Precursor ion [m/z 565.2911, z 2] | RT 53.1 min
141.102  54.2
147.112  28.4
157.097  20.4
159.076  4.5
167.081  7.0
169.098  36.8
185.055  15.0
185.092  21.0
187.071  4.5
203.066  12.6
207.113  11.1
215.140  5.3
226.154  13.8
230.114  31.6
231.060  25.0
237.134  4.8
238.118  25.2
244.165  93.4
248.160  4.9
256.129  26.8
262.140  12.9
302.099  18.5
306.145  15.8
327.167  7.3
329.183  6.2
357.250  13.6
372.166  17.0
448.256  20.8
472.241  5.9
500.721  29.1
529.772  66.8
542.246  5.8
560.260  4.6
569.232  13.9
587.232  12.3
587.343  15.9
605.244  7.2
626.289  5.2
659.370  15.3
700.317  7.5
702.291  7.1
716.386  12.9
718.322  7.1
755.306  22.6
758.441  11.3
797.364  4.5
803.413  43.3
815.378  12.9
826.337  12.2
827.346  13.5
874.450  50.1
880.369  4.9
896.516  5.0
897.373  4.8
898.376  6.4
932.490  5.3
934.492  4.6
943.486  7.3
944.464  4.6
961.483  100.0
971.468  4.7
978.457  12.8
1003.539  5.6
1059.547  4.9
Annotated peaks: 961.48 = y9+, 244.17 = y2+, 529.77 = y10++, 141.10 = a2+, 874.45 = y8+, 803.41 = y7+, 169.10 = b2+, 147.11 = y1+, 256.13 = b3+, 238.12 = b3-H2O+, 185.09 = int PS, 157.10 = int PS-CO, 587.34 = y5+, 226.15 = y2-H2O+, 357.25 = y3+, 716.39 = y6+, 327.17 = b4+, 167.08 = int PS-H2O, 472.24 = y9-H2O++, 944.46 = y9-NH3+, 159.08 = int SA
Candidate sequences:
1. APSASETELPK [very strong, 99%]
Modified residues: none
Calculated monoisotopic mass: 1128.5663 Da
Matched intensity: 58%
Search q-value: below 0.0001
Species: Bdellovibrio bacteriovorus
Precursor neutral mass: 1128.568 Da

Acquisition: Sample conditions: organism: Bdellovibrio bacteriovorus; material: cells; extract: whole cell extract; method: Q Exactive, HCD, 120 min gradient. Protein digestion was performed with trypsin. Fragmented by HCD.